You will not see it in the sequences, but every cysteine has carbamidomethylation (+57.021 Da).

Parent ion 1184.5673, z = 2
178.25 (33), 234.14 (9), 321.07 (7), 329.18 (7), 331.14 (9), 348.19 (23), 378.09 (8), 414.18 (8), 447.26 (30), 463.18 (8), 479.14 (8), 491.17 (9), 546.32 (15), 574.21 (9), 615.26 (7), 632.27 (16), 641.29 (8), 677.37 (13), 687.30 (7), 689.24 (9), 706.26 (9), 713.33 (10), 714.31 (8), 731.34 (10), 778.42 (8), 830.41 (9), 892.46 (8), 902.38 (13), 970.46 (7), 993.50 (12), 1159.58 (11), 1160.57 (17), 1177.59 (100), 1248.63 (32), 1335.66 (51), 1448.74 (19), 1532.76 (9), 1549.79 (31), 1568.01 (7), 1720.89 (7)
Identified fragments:
* 234.14 = y2
* 348.19 = y3
* 447.26 = y4
* 546.32 = y5
* 677.37 = y6
* 778.42 = y7
* 892.46 = y8
* 993.50 = y9
* 1177.59 = y11
* 1248.63 = y12
* 1335.66 = y13
* 1448.74 = y14
* 1549.79 = y15
* 329.18 = b3
* 706.26 = b6
* 1159.58 = y11-H2O
* 1160.57 = y11-NH3
* 1532.76 = y15-NH3
* 689.24 = b6-NH3
* 902.38 = b8-H2O
* 321.07 = internal CC
* 331.14 = internal CGL
* 378.09 = internal CCG
* 479.14 = internal TCCG
* 491.17 = internal CCGL
* 632.27 = internal PSTNTM
First choice: INTCCGLTISAPSTNTMVVNSK
Estimated probability: 0.99
Formula: C96H166N28O35S3
Theoretical neutral mass: 2367.1233 Da
Error: -1.4 ppm
Matched intensity: 78%
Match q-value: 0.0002
Precursor neutral mass: 2367.120 Da

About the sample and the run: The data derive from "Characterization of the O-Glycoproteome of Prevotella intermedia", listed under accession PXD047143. The sample originates from Prevotella intermedia ATCC 25611 = DSM 20706. The sample: strain: ATCC 25611. Enzymatic digestion was performed using trypsin. Spectrometer: Orbitrap Fusion Lumos.